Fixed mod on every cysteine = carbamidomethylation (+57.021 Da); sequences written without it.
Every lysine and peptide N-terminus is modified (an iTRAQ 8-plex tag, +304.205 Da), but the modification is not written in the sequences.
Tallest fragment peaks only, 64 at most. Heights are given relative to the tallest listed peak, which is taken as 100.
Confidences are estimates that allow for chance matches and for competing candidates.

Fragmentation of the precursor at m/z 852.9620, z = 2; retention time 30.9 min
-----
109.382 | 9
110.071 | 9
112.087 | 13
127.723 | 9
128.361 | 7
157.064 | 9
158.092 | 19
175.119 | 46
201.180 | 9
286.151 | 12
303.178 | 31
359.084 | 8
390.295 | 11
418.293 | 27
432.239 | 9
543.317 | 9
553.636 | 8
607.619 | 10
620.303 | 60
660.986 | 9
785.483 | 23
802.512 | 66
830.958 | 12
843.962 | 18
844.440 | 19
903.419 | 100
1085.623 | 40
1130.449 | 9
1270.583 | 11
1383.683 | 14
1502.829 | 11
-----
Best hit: LLRDPADTSEGAR
Assignment confidence: 0.90
Modified residues: only the fixed ones | Chemical formula: C64[13C]7H121N22[15N]O25 | Calculated monoisotopic mass: 1703.9109 Da | Mass error: -0.9 ppm | Explained intensity: 72% | Residues the ladder does not order: L2-D4, P5-D7, T8-E10, G11-A12
Annotation: imm. R-NH3 at 112.087 | y1-NH3 at 158.092 | y1 at 175.119 | y3-NH3 at 286.151 | y3 at 303.178 | b1 at 418.293 | b7++ at 543.317 | y6 at 620.303 | b4-NH3 at 785.483 | b4 at 802.512 | p-H2O++ at 843.962 | y9 at 903.419 | b7 at 1085.623

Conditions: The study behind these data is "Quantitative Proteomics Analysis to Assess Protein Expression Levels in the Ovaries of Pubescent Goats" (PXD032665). In terms of species, the sample is from Capra hircus. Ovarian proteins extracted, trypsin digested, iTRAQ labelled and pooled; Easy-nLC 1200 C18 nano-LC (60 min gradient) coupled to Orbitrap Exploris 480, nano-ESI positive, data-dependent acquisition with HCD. Sample conditions: strain: Anhui white goat; material: ovary; itraq mix: prepubertal and pubertal ovaries. The digesting enzyme was trypsin.